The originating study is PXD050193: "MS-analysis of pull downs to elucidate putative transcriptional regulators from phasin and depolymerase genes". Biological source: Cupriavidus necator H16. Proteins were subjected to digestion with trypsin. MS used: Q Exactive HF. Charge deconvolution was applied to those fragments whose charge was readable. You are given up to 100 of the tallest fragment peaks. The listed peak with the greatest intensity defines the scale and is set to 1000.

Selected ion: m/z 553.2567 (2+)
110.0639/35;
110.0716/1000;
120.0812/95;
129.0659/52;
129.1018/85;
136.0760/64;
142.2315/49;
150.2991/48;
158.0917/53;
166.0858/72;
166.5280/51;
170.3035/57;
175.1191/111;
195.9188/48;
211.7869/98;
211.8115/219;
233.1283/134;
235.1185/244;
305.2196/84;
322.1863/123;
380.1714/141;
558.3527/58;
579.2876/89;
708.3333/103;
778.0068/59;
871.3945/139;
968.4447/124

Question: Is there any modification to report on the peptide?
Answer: No modification to report.

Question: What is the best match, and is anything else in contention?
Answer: HPYEAGEFR
Confidence: very high, 99%

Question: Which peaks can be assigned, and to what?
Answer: 175.1191 (y1) | 322.1863 (y2) | 579.2876 (y5) | 708.3333 (y6) | 871.3945 (y7) | 968.4447 (y8) | 235.1185 (b2) | 158.0917 (y1-NH3) | 380.1714 (b3-H2O) | 129.0659 (int(AG)) | 110.0716 (imm. H) | 120.0812 (imm. F) | 136.0760 (imm. Y)